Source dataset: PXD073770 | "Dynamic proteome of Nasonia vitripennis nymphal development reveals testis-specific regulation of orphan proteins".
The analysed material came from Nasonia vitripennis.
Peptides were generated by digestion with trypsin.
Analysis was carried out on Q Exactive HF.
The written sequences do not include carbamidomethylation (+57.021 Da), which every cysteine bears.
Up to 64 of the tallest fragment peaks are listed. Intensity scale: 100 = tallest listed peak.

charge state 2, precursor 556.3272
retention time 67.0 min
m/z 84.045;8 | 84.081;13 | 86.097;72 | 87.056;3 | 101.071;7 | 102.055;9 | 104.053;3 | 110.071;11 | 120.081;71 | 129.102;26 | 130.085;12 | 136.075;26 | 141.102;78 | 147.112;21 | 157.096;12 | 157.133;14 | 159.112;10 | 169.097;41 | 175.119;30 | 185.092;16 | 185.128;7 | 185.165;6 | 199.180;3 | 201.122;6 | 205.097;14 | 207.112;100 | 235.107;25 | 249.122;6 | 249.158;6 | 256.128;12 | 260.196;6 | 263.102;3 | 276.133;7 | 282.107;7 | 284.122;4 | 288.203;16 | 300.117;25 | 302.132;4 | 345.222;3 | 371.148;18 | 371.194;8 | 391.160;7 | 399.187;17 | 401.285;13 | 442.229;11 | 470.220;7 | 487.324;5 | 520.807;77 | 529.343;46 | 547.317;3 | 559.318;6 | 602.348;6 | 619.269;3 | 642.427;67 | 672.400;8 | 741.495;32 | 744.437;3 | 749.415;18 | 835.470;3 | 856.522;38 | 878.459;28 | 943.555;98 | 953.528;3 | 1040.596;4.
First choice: APSDVIQILR
Posterior probability: 99%
Calculated monoisotopic mass: 1110.6397 Da; Error: +0.1 ppm; Explained intensity: 58%; Bonds covered: 9 of 9; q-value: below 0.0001; Measured neutral mass: 1110.640 Da; Residues whose order the peaks leave open: none
Assignments: 84.05 is immonium Q-NH3, 86.10 is immonium L/I, 101.07 is immonium Q, 141.10 is a2, 157.10 is int. PS-CO, 169.10 is b2, 175.12 is y1, 185.09 is int. PS, 256.13 is b3, 282.11 is int. PSD-H2O, 284.12 is int. SDV-H2O, 288.20 is y2, 300.12 is int. PSD, 302.13 is int. SDV, 399.19 is int. PSDV, 401.29 is y3, 442.23 is a5, 470.22 is b5, 520.81 is y9(2+), 529.34 is y4, 547.32 is precursor-H2O(2+), 642.43 is y5, 741.50 is y6, 856.52 is y7, 943.56 is y8
Probably co-isolated: SFEFDQVIK/2 at m/z 556.78, with 147.11 is y1, 235.11 is b2, 260.20 is y2, 487.32 is y4, 602.35 is y5, 749.42 is y6, 878.46 is y7